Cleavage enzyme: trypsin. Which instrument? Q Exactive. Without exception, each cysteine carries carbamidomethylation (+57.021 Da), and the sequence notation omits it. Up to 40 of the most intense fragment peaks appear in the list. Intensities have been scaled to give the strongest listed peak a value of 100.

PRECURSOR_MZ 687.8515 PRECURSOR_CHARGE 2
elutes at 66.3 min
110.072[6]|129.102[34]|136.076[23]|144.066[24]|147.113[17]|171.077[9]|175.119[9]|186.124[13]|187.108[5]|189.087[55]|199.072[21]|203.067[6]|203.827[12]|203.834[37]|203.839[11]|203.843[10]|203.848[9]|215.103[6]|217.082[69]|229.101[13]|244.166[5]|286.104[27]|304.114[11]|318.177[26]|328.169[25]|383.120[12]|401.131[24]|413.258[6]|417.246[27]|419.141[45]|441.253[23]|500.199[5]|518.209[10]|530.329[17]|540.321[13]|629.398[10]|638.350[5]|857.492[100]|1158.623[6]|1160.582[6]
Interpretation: DTSDVPMVLVGNK
Probability correct: 0.99
Modified residues: none; Formula: C58H99N15O21S; Calculated mass: 1373.6861 Da; Error: +1.7 ppm; Intensity explained: 75%; Bonds covered: 9 of 12; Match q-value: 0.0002; Observed mass: 1373.688 Da; Order not shown by the fragments: D1-T2, P6-M7, G11-N12
Ions assigned: y1 147.113, y3 318.177, y4 417.246, y5 530.329, y6 629.398, y8 857.492, y11 1158.623, b2 217.082, b3 304.114, b4 419.141, b5 518.209, y1-H2O 129.102, b2-H2O 199.072, b3-H2O 286.104, b4-H2O 401.131, b5-H2O 500.199, a2 189.087, int. DV-CO 187.108, int. SD 203.067, int. DV 215.103, int. PM 229.101, int. VPM 328.169, int. PMVL 441.253, int. PMVLV 540.321